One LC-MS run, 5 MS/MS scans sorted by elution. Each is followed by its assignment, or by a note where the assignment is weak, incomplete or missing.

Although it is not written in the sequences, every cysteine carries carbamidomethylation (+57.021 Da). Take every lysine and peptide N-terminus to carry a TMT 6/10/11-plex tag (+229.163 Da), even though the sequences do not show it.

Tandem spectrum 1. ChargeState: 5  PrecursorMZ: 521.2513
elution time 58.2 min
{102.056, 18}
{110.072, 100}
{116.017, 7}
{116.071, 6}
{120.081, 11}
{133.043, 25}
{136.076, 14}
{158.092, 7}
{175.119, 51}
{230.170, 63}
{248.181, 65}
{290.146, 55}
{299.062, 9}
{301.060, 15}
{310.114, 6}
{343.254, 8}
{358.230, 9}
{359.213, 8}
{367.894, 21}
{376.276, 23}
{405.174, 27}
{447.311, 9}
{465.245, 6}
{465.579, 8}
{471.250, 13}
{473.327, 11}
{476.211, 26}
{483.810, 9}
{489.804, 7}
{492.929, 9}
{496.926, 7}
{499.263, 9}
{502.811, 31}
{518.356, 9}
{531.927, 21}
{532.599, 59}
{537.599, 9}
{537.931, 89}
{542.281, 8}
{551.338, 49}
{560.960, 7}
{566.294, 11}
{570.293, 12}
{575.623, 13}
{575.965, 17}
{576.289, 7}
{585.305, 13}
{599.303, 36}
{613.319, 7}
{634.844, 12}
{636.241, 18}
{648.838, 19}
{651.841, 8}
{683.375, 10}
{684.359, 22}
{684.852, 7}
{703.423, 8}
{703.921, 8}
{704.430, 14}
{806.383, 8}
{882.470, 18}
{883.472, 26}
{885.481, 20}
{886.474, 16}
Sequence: IHKECCH[Oxidation]GDLLECADDR (low, 50%); alternatively IH[Oxidation]KECCHGDLLECADDR (very low, 20%); alternatively anything else (very low, 30%)
Too few site-determining ions to place the modification firmly.
Peak annotations (top candidate):
m/z 175.12: y1+
m/z 290.15: y2+
m/z 405.17: y3+
m/z 476.21: y4+
m/z 636.24: y5+
m/z 343.25: b1+
m/z 483.81: b4++
m/z 537.93: b9+++
m/z 575.62: b10+++
m/z 613.32: b11+++
m/z 158.09: y1-NH3+
m/z 310.11: y5-NH3++
m/z 102.06: imm(E)
m/z 110.07: imm(H)
m/z 133.04: imm(C(cam))
m/z 230.17: whole tag

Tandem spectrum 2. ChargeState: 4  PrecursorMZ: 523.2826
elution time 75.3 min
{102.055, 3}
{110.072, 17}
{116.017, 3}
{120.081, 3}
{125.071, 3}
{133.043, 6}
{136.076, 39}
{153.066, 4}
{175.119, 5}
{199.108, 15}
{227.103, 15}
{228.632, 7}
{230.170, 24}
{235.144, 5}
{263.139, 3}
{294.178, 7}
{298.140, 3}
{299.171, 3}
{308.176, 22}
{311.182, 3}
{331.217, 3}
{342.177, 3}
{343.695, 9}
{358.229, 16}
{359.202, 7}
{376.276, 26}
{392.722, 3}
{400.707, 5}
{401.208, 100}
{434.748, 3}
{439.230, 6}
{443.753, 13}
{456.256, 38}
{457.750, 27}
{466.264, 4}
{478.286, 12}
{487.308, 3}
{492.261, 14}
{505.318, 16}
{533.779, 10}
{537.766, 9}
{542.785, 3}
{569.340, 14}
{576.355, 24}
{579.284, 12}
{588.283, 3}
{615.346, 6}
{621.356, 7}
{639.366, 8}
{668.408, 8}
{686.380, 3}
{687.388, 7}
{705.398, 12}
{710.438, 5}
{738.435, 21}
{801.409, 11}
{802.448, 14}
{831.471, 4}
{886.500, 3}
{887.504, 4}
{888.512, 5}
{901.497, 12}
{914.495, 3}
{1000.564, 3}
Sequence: TFHADLCTLPEAEK (high, 99%)
Termini: one end was not made by the enzyme; Residues the ladder does not order: none
Peak annotations:
m/z 376.28: y1+
m/z 505.32: y2+
m/z 576.36: y3+
m/z 705.40: y4+
m/z 802.45: y5+
m/z 331.22: b1+
m/z 478.29: b2+
m/z 615.35: b3+
m/z 308.18: b3++
m/z 686.38: b4+
m/z 343.70: b4++
m/z 801.41: b5+
m/z 401.21: b5++
m/z 914.50: b6+
m/z 457.75: b6++
m/z 537.77: b7++
m/z 588.28: b8++
m/z 487.31: y2-H2O+
m/z 687.39: y4-H2O+
m/z 392.72: y5-H2O++
m/z 299.17: b3-H2O++
m/z 579.28: b8-H2O++
m/z 886.50: a6+
m/z 199.11: internal-PE-CO
m/z 227.10: internal-PE
m/z 298.14: internal-PEA
m/z 102.06: imm(E)
m/z 110.07: imm(H)
m/z 120.08: imm(F)
m/z 133.04: imm(C(cam))
m/z 230.17: whole tag
m/z 887.50: a6+ 13C

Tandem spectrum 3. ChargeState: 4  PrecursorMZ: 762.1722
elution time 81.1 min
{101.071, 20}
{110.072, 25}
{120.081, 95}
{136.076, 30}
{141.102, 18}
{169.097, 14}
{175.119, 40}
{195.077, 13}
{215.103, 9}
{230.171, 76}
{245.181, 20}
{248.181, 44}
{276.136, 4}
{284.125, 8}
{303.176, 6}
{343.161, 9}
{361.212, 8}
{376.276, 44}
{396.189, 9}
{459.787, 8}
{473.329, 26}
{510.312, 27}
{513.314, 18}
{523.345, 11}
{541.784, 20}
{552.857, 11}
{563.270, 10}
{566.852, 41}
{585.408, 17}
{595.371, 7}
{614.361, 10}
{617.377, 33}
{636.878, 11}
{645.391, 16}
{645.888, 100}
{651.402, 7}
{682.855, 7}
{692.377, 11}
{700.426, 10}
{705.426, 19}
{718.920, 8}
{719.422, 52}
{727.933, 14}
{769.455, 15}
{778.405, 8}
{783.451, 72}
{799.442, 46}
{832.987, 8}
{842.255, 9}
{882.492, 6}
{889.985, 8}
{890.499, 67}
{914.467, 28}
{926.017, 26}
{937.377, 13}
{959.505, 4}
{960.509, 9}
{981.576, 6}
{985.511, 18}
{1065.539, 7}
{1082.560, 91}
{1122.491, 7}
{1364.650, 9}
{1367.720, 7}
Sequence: TKTETITGFQVDAIPAN[Deamidated]GQTPIQR (high, 99%)
Residues the ladder does not order: T1-E4, G18-Q19, P21-I22
Peak annotations:
m/z 175.12: y1+
m/z 303.18: y2+
m/z 513.31: y4+
m/z 614.36: y5+
m/z 799.44: y7+
m/z 914.47: y8+
m/z 985.51: y9+
m/z 1082.56: y10+
m/z 541.78: y10++
m/z 459.79: b4++
m/z 510.31: b5++
m/z 566.85: b6++
m/z 617.38: b7++
m/z 645.89: b8++
m/z 719.42: b9++
m/z 783.45: b10++
m/z 832.99: b11++
m/z 890.50: b12++
m/z 926.02: b13++
m/z 1065.54: y10-NH3+
m/z 636.88: b8-H2O++
m/z 141.10: internal-PA-CO
m/z 169.10: internal-PA
m/z 215.10: internal-VD
m/z 276.14: internal-FQ
m/z 284.13: internal-PAN[Deamidated]
m/z 343.16: internal-QVD
m/z 101.07: imm(Q)
m/z 120.08: imm(F)
m/z 230.17: whole tag

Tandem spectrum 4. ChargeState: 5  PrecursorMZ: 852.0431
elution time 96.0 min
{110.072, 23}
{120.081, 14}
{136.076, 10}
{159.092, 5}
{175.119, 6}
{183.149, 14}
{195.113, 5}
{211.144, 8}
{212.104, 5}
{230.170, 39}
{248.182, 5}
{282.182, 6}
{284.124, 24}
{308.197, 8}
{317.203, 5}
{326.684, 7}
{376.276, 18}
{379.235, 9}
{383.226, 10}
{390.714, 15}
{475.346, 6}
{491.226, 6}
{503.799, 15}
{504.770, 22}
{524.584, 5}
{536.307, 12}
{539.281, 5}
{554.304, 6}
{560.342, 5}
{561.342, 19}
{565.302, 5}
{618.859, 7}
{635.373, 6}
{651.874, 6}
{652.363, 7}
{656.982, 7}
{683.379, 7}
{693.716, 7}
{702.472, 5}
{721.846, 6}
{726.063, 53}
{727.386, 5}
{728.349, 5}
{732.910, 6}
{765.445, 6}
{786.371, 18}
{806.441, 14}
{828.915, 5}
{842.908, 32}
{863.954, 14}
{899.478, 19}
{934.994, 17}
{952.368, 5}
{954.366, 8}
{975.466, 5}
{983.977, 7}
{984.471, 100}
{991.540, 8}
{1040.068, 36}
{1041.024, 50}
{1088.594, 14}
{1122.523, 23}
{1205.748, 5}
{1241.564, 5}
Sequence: SHCISEVERDELPADLPPLAADFVEDKEVCK (medium, 75%); alternatively anything else (very low, 25%)
Peak annotations:
m/z 376.28: y1+
m/z 536.31: y2+
m/z 635.37: y3+
m/z 561.34: y5++
m/z 618.86: y6++
m/z 683.38: y7++
m/z 732.91: y8++
m/z 806.44: y9++
m/z 863.95: y10++
m/z 899.48: y11++
m/z 934.99: y12++
m/z 991.54: y13++
m/z 1040.07: y14++
m/z 693.72: y14+++
m/z 1088.59: y15++
m/z 726.06: y15+++
m/z 317.20: b1+
m/z 727.39: b4+
m/z 721.85: b10++
m/z 786.37: b11++
m/z 524.58: b11+++
m/z 842.91: b12++
m/z 984.47: b15++
m/z 1041.02: b16++
m/z 975.47: b15-H2O++
m/z 183.15: internal-LP-CO
m/z 195.11: internal-PP
m/z 211.14: internal-LP
m/z 282.18: internal-LPA
m/z 284.12: internal-PAD
m/z 308.20: internal-LPP
m/z 379.24: internal-PPLA
m/z 565.30: internal-PPLAAD
m/z 110.07: imm(H)
m/z 120.08: imm(F)
m/z 230.17: whole tag

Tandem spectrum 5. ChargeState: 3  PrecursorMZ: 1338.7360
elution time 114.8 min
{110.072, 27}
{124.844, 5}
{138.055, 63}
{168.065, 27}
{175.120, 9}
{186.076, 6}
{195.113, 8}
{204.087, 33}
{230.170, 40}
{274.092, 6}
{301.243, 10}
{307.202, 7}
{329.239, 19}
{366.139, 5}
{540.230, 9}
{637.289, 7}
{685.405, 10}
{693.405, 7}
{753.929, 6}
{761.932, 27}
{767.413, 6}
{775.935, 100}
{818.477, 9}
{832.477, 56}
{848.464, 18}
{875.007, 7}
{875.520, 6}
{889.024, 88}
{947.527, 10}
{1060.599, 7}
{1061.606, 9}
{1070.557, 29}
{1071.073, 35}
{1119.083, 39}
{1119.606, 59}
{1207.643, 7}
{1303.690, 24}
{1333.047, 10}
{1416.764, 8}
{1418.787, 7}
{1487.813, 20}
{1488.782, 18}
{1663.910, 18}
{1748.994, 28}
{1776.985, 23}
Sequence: unknown

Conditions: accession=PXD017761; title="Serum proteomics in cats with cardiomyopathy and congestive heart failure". Sample: Felis catus. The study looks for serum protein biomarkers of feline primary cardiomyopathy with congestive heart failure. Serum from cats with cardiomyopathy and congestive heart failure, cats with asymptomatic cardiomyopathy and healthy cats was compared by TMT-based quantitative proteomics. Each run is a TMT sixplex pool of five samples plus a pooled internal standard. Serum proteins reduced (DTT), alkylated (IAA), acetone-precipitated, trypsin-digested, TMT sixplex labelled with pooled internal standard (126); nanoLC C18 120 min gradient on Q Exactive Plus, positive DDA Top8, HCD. Experimental condition: material: serum. The proteins had been digested by trypsin.